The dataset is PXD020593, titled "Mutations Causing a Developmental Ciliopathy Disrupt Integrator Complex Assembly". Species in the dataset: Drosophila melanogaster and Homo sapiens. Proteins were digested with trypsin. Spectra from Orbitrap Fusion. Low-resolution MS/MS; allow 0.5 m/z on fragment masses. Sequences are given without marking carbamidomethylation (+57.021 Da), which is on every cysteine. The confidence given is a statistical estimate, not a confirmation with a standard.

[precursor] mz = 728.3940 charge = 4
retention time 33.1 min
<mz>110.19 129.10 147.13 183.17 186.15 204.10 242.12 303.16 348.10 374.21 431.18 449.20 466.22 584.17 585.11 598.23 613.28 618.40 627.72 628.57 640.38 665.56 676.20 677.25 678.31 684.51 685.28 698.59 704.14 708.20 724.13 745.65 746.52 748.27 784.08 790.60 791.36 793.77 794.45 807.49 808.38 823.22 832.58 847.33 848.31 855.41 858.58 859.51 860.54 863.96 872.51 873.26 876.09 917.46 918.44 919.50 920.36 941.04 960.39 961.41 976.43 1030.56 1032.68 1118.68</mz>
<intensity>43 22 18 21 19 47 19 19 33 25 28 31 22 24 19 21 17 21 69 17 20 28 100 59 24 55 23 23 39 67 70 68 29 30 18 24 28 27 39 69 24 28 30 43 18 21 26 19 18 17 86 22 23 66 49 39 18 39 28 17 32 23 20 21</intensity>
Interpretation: (-17.03)-QVHTLDAVLLSHPDAYHLGALPYLVGK (99%)
Precursor error: +1.0 ppm | Explained intensity: 63% | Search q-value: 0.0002 | Protein: Probable cleavage and polyadenylation specificity factor subunit 2 (Cpsf100, Q9V3D6) | Observed mass: 2909.547 Da | Residues the ladder does not order: Q1-H3, L5-A7, P13-A15, P22-Y23
Assigned peaks: 110.19 immonium H, 129.10 y1-H2O, 147.13 y1, 186.15 y2-H2O, 204.10 y2, 303.16 y3, 348.10 b3, 431.18 b4-H2O, 449.20 b4, 613.28 y17^3, 627.72 b17^3, 676.20 y6, 684.51 b19^3, 708.20 b20^3, 724.13 prec-H2O^4, 745.65 y21^3 or b21^3, 748.27 b7, 791.36 b15^2, 807.49 y15^2, 832.58 b23^3, 847.33 b8, 848.31 b8 M+1, 855.41 y24^3, 872.51 b16^2, 876.09 y16^2, 917.46 y9, 918.44 y9 M+1, 941.04 b17^2, 960.39 b9, 961.41 b9 M+1, 976.43 y18^2, 1030.56 y10, 1032.68 y19^2